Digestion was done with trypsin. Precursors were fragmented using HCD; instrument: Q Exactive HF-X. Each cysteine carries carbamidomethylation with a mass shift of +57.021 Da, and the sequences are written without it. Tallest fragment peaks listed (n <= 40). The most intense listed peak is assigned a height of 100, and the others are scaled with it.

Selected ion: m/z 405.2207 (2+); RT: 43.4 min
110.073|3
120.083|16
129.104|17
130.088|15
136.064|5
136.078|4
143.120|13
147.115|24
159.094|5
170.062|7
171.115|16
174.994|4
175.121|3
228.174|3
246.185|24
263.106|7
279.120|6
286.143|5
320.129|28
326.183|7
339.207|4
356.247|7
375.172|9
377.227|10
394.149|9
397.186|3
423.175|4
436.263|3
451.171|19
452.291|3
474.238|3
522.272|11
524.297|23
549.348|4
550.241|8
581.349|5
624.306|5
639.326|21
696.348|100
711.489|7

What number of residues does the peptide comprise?
Number of residues: 7.

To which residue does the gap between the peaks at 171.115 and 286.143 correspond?
That is a gap of 115.028, so it matches aspartate (D) (residue mass 115.027).

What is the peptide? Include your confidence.
LGDFMVK - 0.99

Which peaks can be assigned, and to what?
y6 696.348; int(GDF) 320.129; y1 147.115; y2 246.185; y4 524.297; y5 639.326; int(GDFM) 451.171; y1-H2O 129.104; immonium F 120.083; b2 171.115; y1-NH3 130.088; a2 143.120; y3 377.227; int(DFM) 394.149; int(DF) 263.106; int(FM) 279.120; b3 286.143; y2-H2O 228.174

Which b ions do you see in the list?
b2 and b3.

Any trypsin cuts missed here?
There are none.

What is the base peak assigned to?
What appears at m/z 696.348 is y6, namely the last 6 residues (GDFMVK), charge 1+.

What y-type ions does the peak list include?
y1, y2, y3, y4, y5 and y6.